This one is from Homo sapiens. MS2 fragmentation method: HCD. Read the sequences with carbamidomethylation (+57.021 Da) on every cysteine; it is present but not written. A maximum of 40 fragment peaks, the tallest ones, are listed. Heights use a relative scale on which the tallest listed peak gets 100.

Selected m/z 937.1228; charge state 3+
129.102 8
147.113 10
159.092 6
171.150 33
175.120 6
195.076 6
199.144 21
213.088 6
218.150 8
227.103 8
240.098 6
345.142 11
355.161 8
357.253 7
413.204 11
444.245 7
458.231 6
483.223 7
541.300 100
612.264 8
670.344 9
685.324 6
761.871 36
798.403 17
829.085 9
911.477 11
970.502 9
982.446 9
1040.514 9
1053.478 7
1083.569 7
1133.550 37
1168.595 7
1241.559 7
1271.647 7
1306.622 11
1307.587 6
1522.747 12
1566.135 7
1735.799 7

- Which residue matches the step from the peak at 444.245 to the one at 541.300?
  The spacing of 97.055 matches proline (P), whose residue mass is 97.053.

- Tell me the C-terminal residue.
  That is lysine (K).

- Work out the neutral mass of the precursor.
  2808.347 Da, from (m/z − 1.00728) × 3.

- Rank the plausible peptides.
  SEQLTSGPGLLGM(+15.99)PEQQELQEPPEAK [99%]

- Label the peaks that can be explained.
  129.10 [y1-H2O] | 147.11 [y1] | 218.15 [y2] | 227.10 [internal-PE] | 345.14 [b3] | 355.16 [internal-PEQ] | 444.25 [y4] | 458.23 [b4] | 483.22 [internal-PEQQ] | 541.30 [y5] | 612.26 [internal-PEQQE] | 670.34 [y6] | 685.32 [b7-H2O] | 761.87 [y13 2+] | 798.40 [y7] | 911.48 [y8] | 970.50 [b10] | 1040.51 [y9] | 1083.57 [b11] | 1168.60 [y10] | 1522.75 [y13]

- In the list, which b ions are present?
  b3, b4, b10 and b11.

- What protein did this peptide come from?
  P2X purinoceptor 5 (P2RX5, Q93086), residues 396 to 421.

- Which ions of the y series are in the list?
  y1, y2, y4, y5, y6, y7, y8, y9, y10 and y13.

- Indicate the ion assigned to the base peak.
  m/z 541.300 corresponds to y5, i.e. the last 5 residues (PPEAK), charge 1+.